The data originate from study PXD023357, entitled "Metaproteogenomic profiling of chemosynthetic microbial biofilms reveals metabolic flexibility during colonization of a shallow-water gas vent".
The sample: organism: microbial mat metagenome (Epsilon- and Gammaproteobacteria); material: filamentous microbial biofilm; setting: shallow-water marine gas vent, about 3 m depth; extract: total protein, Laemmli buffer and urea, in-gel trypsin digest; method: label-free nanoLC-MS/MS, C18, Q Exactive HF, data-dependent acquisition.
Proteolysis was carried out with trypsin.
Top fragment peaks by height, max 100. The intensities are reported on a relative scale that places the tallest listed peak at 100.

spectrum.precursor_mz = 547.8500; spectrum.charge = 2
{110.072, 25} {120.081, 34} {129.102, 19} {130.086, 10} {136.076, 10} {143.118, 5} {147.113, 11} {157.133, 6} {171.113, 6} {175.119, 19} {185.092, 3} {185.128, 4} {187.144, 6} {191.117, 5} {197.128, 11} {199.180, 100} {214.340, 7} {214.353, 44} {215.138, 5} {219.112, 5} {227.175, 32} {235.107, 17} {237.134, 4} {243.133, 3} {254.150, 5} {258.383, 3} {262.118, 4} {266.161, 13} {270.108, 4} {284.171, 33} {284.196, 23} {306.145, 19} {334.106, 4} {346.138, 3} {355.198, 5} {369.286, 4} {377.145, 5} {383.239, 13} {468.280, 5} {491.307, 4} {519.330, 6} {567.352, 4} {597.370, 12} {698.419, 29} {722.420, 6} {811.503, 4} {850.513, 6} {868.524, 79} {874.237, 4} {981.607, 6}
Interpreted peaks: y1 +K 147.113 | y2 +H 284.171 | y3 +V 383.239 | y5 +TI 597.370 | y6 +T 698.419 | y7 +L 811.503 | y8 +G 868.524 | y9 +L 981.607 | y9 2+ 491.307 | b2 +LL 227.175 | b3 +G 284.196 | y1-H2O 129.102 | y1-NH3 130.086 | y2-H2O 266.161 | y8-H2O 850.513 | a2 199.180 | int LG-CO 143.118 | int LG 171.113 | int LT-CO 187.144 | int LT-H2O 197.128 | int LT 215.138 | int VH 237.134 | H immonium 110.072
ID: LLGLTTIVHK
Chance of being right: 0.99
Modifications: none | Calculated monoisotopic mass: 1093.6859 Da | Intensity explained: 65% | Bonds covered: 8 of 9 | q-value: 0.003 | Neutral mass: 1093.685 Da | Order not shown by the fragments: T6-I7